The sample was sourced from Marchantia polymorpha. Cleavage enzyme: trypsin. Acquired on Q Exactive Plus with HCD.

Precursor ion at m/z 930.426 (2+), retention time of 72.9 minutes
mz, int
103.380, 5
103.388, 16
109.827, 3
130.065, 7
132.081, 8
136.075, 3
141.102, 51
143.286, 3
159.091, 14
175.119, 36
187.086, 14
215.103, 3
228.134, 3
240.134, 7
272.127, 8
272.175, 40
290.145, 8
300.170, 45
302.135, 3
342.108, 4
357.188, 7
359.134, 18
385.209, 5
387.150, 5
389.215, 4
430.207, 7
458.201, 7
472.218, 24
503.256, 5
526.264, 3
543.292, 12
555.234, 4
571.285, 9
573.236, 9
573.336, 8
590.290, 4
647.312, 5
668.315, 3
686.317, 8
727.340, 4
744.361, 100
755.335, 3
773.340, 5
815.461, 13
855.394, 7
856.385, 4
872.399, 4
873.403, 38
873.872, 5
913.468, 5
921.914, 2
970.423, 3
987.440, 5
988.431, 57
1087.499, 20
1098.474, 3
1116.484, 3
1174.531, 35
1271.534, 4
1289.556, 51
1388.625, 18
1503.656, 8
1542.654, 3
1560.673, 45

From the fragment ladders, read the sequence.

The precursor appears at m/z 930.426 with charge 2+; its neutral mass is 1858.837 Da.

y series | from C-terminus | start H2O + H+ (19.018):
y1 175.119: +156.101 = R
y2 290.145: +115.026 = D
y3 389.215: +99.070 = V
y4 503.256: +114.041 = N
y5 590.290: +87.034 = S
y6 647.312: +57.022 = G
y7 744.361: +97.049 = P
y8 873.403: +129.042 = E
y9 988.431: +115.028 = D
y10 1087.499: +99.068 = V
y11 1174.531: +87.032 = S
y12 1289.556: +115.025 = D
y13 1388.625: +99.069 = V
y14 1503.656: +115.031 = D
y15 1560.673: +57.017 = G
From the final y ion to the whole peptide (MH+): 299.17 = a gap that could be L/I + W

b series (read from the N-terminus; start 1.007, a proton):
b2 300.170: +299.163 = a gap that could be L/I + W
b3 357.188: +57.018 = G
b4 472.218: +115.030 = D
b5 571.285: +99.067 = V
b6 686.317: +115.032 = D
b7 773.340: +87.023 = S
b9 987.440: +214.100 = a gap that could be D + V
b10 1116.484: +129.044 = E

Together the steps give {299.163}GDVDSVDEPGSNVDR, with each open stretch written as its mass.

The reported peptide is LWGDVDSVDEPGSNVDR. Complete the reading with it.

The gap of 299.163 is LW, calculated 299.163.
Its calculated mass is 1858.833 Da, and the precursor gives 1858.837.

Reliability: near certain, 99%
Peak identities:
  175.12 y1
  290.15 y2
  389.22 y3
  503.26 y4
  590.29 y5
  647.31 y6
  744.36 y7
  873.40 y8
  988.43 y9
  1087.50 y10
  1174.53 y11
  1289.56 y12
  1388.63 y13
  1503.66 y14
  1560.67 y15
  873.87 y16++
  300.17 b2
  357.19 b3
  472.22 b4
  571.29 b5
  686.32 b6
  773.34 b7
  987.44 b9
  1116.48 b10
  727.34 y7-NH3
  855.39 y8-H2O
  856.39 y8-NH3
  970.42 y9-H2O
  1542.65 y15-H2O
  755.34 b7-H2O
  1098.47 b10-H2O
  272.18 a2
  543.29 a5
  921.91 precursor-NH3++
  215.10 DV internal
  302.14 VDS internal
  359.13 WGD internal
  387.15 GDVD internal
  458.20 WGDV internal
  159.09 immonium W